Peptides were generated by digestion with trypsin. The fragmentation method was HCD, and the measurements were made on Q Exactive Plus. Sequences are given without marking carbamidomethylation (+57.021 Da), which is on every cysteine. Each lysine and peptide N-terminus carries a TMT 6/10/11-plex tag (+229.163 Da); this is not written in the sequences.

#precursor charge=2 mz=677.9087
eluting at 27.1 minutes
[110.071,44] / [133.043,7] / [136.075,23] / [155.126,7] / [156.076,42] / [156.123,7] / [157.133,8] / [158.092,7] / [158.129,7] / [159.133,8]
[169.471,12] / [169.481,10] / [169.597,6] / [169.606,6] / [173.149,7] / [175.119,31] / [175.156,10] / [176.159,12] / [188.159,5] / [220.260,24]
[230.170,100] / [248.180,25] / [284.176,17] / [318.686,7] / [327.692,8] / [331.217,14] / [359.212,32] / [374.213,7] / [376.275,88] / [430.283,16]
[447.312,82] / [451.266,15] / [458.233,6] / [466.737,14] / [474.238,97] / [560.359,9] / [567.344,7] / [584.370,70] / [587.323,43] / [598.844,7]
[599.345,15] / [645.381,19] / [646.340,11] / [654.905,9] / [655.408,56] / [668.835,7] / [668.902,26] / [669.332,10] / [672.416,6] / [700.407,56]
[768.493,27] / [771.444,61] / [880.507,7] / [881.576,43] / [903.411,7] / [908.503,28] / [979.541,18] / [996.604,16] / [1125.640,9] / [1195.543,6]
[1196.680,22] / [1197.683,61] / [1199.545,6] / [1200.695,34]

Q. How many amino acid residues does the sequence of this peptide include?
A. 8 residues in total.

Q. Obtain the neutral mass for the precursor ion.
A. 1353.803 Da = 2 × (m/z − 1.00728).

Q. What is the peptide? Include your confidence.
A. EDLLAHAK 0.99

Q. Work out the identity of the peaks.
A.
mz,ion
376.275,y1 +K
447.312,y2 +A
584.370,y3 +H
655.408,y4 +A
768.493,y5 +L
881.576,y6 +L
996.604,y7 +D
359.212,b1 +E
474.238,b2 +D
587.323,b3 +L
700.407,b4 +L
771.444,b5 +A
908.503,b6 +H
979.541,b7 +A
430.283,y2-NH3
567.344,y3-NH3
331.217,a1
672.416,a4
880.507,a6
668.902,p-H2O²⁺
110.071,immonium H
230.170,tag ion

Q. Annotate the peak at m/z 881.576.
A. Ion y6 is the peak at m/z 881.576: the last 6 residues (LLAHAK), charge 1+.

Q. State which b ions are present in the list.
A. b1, b2, b3, b4, b5, b6 and b7.

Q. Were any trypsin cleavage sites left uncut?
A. Count: 0.